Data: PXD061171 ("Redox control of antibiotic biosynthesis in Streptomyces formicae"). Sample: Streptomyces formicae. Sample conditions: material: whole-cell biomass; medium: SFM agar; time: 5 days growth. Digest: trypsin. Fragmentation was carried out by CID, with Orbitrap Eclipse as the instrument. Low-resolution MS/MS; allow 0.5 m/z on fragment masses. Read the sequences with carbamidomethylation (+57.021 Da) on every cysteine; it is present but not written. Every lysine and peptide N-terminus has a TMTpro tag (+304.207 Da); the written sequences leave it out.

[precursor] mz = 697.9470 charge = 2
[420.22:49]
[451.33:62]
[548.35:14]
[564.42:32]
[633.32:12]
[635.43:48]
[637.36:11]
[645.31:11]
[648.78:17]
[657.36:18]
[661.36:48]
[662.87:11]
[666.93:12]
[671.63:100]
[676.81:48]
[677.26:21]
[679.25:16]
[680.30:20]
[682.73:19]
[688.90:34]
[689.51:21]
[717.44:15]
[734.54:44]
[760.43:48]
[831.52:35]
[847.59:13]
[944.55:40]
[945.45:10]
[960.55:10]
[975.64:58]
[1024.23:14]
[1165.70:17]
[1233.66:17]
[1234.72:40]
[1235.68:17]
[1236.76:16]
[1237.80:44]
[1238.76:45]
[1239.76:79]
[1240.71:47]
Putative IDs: {"DQIVALK": "99%"}
Modifications: only the fixed ones; Formula: C51[13C]14H113N11[15N]4O17; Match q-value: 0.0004; From protein: AAA ATPase forming ring-shaped complexes (arc, A0A291Q4L0); Residues the ladder does not order: none
Fragment annotation: 451.33: y1 | 564.42: y2 | 635.43: y3 | 734.54: y4 | 847.59: y5 | 975.64: y6 | 420.22: b1 | 548.35: b2 | 661.36: b3 | 760.43: b4 | 831.52: b5 | 944.55: b6 | 717.44: y4-NH3 | 633.32: a3 | 688.90: parent-H2O++ | 945.45: b6 M+1